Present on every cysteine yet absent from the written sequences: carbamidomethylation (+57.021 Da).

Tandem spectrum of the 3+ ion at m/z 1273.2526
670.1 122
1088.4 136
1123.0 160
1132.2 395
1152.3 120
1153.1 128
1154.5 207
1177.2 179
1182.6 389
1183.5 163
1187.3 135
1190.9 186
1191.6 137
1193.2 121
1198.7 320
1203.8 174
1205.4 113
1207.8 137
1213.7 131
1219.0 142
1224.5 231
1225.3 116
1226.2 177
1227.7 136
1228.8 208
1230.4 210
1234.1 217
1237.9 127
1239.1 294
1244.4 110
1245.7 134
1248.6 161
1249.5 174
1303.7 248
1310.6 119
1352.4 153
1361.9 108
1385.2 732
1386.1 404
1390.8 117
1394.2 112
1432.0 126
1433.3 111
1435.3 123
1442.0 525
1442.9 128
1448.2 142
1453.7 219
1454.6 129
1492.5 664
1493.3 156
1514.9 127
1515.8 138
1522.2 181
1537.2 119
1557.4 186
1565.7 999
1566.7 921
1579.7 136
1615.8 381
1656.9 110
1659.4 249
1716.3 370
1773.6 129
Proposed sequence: SGQNNSVFTLYELTSGEDTEDEEFHGLDEATLLR selected as M+1 (prob. 80%)
Assignments: 1088.4 (y19^2); 1132.2 (y20^2); 1182.6 (y21^2); 1239.1 (y22^2); 1303.7 (y23^2); 1385.2 (y24^2); 1435.3 (b26-18^2); 1442.0 (y25^2); 1453.7 (b13); 1454.6 (b13+i); 1492.5 (y26^2); 1565.7 (y27^2)

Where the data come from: Protease: trypsin. Spectra were acquired by CID fragmentation. MS2 resolution: low (0.5 m/z tolerance).